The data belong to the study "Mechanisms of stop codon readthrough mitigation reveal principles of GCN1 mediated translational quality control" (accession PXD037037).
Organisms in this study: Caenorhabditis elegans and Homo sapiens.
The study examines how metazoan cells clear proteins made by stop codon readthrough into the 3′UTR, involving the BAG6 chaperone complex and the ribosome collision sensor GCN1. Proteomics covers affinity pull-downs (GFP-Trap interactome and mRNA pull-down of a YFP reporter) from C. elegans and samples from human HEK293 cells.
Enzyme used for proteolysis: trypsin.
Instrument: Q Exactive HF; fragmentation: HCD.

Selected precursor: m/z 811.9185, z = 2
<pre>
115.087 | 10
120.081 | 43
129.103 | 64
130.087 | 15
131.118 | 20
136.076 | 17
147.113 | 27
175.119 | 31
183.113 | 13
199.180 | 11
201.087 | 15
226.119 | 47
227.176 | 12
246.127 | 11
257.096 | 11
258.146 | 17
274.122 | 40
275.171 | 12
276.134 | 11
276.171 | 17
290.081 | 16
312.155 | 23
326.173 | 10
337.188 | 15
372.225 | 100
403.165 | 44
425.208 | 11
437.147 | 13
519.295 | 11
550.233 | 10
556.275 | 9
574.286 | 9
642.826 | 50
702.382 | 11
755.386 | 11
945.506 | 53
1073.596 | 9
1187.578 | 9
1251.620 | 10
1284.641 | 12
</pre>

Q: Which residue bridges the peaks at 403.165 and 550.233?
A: The gap equals 147.068 and corresponds to phenylalanine (F), which has a residue mass of 147.068.

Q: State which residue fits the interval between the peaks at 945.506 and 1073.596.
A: Peak-to-peak difference 128.090; matches lysine (K), residue mass 128.095.

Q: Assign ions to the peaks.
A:
147.113,y1
275.171,y2
372.225,y3
519.295,y4
945.506,y8
1073.596,y9
274.122,b2
403.165,b3
550.233,b4
1251.620,b10
129.103,y1-H2O
130.087,y1-NH3
258.146,y2-NH3
246.127,a2
226.119,int. PQ
276.171,int. FK
290.081,int. C(cam)E
326.173,int. PDI
437.147,int. C(cam)EF
574.286,int. PDITF
120.081,imm(F)

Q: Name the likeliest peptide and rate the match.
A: {"LC(cam)EFKPDITFPQK": "99%"}

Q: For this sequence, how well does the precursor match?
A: Taking 811.9160 as the calculated m/z, the error equals +3.1 ppm.

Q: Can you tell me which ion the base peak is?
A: Assignment for m/z 372.225: y3, i.e. the last 3 residues (PQK), charge 1+.